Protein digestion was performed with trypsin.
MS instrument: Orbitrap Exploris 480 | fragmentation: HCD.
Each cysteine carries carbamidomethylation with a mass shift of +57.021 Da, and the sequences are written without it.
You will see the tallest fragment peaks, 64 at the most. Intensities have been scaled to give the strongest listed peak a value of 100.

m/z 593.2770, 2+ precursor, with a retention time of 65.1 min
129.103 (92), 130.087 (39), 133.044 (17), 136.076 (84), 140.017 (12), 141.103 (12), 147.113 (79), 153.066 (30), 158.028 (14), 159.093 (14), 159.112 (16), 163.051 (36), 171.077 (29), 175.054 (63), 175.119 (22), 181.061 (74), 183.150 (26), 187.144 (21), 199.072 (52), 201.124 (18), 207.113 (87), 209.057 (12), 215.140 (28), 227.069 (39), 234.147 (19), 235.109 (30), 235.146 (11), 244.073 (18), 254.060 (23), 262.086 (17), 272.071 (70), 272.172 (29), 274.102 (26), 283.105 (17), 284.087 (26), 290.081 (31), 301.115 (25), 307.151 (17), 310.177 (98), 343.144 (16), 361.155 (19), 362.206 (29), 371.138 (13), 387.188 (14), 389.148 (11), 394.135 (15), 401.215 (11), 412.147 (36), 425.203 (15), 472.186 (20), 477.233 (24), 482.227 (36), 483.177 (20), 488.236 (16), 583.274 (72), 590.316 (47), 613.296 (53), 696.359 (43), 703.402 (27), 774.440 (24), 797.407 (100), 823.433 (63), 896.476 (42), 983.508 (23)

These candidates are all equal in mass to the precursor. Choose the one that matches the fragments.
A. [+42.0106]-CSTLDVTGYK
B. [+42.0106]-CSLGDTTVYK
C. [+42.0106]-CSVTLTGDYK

It's C: [+42.0106]-CSVTLTGDYK.

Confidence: strong, 90%
Fragment annotation:
129.103: y1-H2O
130.087: y1-NH3
133.044: imm C(cam)
136.076: imm Y
147.113: y1
175.054: a1
187.144: TL-CO internal
201.124: VT internal
215.140: TL internal
262.086: a2
272.071: b2-H2O
274.102: TGD internal
290.081: b2
310.177: y2
361.155: a3
371.138: b3-H2O
387.188: LTGD internal
389.148: b3
425.203: y3
472.186: b4-H2O
482.227: y4
583.274: y5
696.359: y6
797.407: y7
896.476: y8
983.508: y9